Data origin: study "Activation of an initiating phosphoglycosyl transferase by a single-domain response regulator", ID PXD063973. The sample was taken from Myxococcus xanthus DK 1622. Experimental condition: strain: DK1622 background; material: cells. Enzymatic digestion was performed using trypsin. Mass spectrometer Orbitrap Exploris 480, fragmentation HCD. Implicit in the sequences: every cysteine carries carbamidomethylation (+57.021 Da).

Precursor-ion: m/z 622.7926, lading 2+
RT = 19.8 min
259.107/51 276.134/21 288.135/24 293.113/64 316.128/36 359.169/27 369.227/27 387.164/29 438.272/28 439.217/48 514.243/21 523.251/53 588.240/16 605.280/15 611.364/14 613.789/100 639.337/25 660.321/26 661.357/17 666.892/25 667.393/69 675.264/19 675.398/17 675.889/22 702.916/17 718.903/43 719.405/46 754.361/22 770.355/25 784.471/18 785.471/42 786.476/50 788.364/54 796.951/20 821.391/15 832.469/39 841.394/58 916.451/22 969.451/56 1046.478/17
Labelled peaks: 259.107 (b(2)-NH3), 276.134 (b(2)), 293.113 (y(2)-H2O), 316.128 (b(3)-NH3), 387.164 (b(4)-NH3), 439.217 (y(3)), 523.251 (b(10)-H2O++), 588.240 (b(6)-H2O), 613.789 (precursor-H2O++), 639.337 (y(5)), 754.361 (y(6)), 788.364 (b(8)-H2O), 841.394 (y(7)), 916.451 (b(9)-H2O), 969.451 (y(9)), 1046.478 (b(10)-NH3)
Proposed peptide: QFGASDSLKEY
Estimated probability: 0.99
Mods: none; Elemental formula: C55H81N13O20; Calculated monoisotopic mass: 1243.5721 Da; Precursor mass error: -1.2 ppm; Bond coverage: 5 of 10; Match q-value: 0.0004; Specificity: one end was not made by the enzyme; Order not shown by the fragments: Q1-F2, G3-A4, S7-L8, K9-Y11